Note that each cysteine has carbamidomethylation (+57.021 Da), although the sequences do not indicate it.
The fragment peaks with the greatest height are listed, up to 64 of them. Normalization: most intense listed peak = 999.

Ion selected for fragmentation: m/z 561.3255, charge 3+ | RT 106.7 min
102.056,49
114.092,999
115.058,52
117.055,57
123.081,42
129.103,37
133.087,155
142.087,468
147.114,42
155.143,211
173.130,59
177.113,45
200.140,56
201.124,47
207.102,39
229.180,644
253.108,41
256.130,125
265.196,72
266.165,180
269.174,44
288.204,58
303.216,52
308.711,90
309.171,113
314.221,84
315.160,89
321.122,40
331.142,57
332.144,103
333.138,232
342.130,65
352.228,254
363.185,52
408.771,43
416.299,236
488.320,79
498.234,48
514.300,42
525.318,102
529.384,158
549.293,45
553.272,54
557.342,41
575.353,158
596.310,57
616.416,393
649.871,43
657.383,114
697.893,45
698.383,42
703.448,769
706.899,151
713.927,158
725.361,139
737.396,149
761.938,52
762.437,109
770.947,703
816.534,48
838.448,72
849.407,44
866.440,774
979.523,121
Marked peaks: 102.056: E immonium | 114.092: a1 | 129.103: y1-H2O | 142.087: b1 | 147.114: y1 | 173.130: int IS-CO | 200.140: y3-NH3^2 | 201.124: int IS | 256.130: b2 | 265.196: y4^2 | 303.216: y2 | 308.711: y5^2 | 342.130: int PDE | 352.228: y6^2 | 408.771: y7^2 | 416.299: y3 | 498.234: int RPDE | 514.300: y13^3 | 525.318: b4 | 529.384: y4 | 616.416: y5 | 657.383: y11^2 | 703.448: y6 | 713.927: y12^2 | 737.396: b6 | 761.938: y13-H2O^2 | 762.437: y13-NH3^2 | 770.947: y13^2 | 816.534: y7 | 838.448: a7 | 849.407: b7-NH3 | 866.440: b7 | 979.523: b8
Call: [Acetyl]-VNIRPDEISSIIRK
P(correct): 0.99
Theoretical neutral mass: 1680.9523 Da | Mass error: +1.4 ppm | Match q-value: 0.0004 | Protein match: ATP synthase subunit alpha, chloroplastic (atpA, P06283) | Taxon: Marchantia polymorpha | Order not fixed by the main ion series: P5-D6

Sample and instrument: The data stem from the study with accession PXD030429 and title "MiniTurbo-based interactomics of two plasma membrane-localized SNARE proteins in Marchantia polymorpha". The sample derives from Marchantia polymorpha. Proteolysis: trypsin. Acquisition details: instrument Q Exactive, fragmentation HCD.